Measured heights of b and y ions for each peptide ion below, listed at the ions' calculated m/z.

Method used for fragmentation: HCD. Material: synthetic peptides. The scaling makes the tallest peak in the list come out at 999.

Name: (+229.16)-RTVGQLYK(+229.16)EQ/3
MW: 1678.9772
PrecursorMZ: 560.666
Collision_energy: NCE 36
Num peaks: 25
147.0764 322 y(1)
193.6393 102 b(1)++
244.1631 186 b(2)++
276.1190 68 y(2)
293.6974 51 b(3)++
322.2081 271 b(4)++
386.2374 931 b(5)++
398.7238 68 y(4)++
442.7794 627 b(6)++
455.2658 34 y(5)++
524.3110 406 b(7)++
586.3874 51 b(3)
633.3769 999 y(3)
643.4089 152 b(4)
702.9400 271 b(8)++
767.4613 169 b(9)++
771.4675 288 b(5)
796.4402 847 y(4)
884.5515 136 b(6)
909.5243 237 y(5)
1037.5829 34 y(6)
1047.6149 136 b(7)
1094.6044 51 y(7)
1193.6727 51 y(8)
1294.7205 17 y(9)

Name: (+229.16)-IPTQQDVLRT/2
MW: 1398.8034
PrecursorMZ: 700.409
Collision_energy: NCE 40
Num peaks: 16
276.1666 70 y(2)
343.2543 999 b(1)
389.2507 90 y(3)
440.3070 20 b(2)
488.3191 529 y(4)
541.3547 100 b(3)
603.3461 60 y(5)
640.8798 10 b(9)++
669.4133 90 b(4)
731.4046 50 y(6)
797.4719 20 b(5)
859.4632 60 y(7)
912.4988 200 b(6)
960.5109 50 y(8)
1011.5672 40 b(7)
1057.5636 599 y(9)

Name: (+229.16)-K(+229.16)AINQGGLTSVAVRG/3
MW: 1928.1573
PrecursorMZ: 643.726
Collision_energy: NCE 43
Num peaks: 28
232.1404 190 y(2)
294.2177 849 b(1)++
329.7362 999 b(2)++
331.2088 120 y(3)
345.2007 50 y(7)++
386.2783 430 b(3)++
402.2459 260 y(4)
443.2997 579 b(4)++
501.3144 260 y(5)
507.3290 290 b(5)++
535.8398 280 b(6)++
564.3505 839 b(7)++
587.4281 500 b(1)
588.3464 310 y(6)
620.8925 280 b(8)++
658.4652 210 b(2)
671.4164 160 b(9)++
689.3940 320 y(7)
714.9324 70 b(10)++
771.5493 60 b(3)
802.4781 100 y(8)
859.4996 200 y(9)
885.5922 110 b(4)
916.5211 330 y(10)
1044.5796 110 y(11)
1158.6226 190 y(12)
1271.7067 60 y(13)
1342.7438 100 y(14)

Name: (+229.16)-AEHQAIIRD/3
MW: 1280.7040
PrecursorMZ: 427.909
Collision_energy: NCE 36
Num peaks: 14
258.6606 10 y(4)++
284.1581 200 b(3)++
290.1459 90 y(2)
301.2073 160 b(1)
348.1873 290 b(4)++
383.7059 100 b(5)++
403.2299 200 y(3)
426.7379 20 y(7)++
430.2499 999 b(2)
440.2479 20 b(6)++
516.3140 260 y(4)
567.3088 400 b(3)
587.3511 509 y(5)
715.4097 150 y(6)

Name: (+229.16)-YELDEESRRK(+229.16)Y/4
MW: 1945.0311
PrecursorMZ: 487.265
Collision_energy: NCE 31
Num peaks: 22
182.0812 10 y(1)
313.5293 210 y(5)+++
348.2237 20 y(3)++
356.5435 170 y(6)+++
393.2336 110 b(1)
399.5577 999 y(7)+++
437.9000 20 y(8)+++
469.7903 20 y(5)++
469.9070 30 b(9)+++
475.5947 170 y(9)+++
518.6089 30 y(10)+++
522.2761 360 b(2)
534.3116 30 y(6)++
539.3391 20 y(2)
598.8329 60 y(7)++
635.3602 120 b(3)
656.3464 70 y(8)++
712.8884 20 y(9)++
750.3871 500 b(4)
777.4097 40 y(10)++
879.4297 70 b(5)
1008.4724 60 b(6)

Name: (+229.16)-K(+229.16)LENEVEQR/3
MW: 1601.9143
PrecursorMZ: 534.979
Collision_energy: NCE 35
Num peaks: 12
175.1190 333 y(1)
294.2177 83 b(1)++
303.1775 833 y(2)
350.7597 83 b(2)++
415.2810 250 b(3)++
472.3025 166 b(4)++
531.2885 166 y(4)
536.8238 833 b(5)++
586.3580 500 b(6)++
650.8793 999 b(7)++
714.9086 250 b(8)++
774.3741 83 y(6)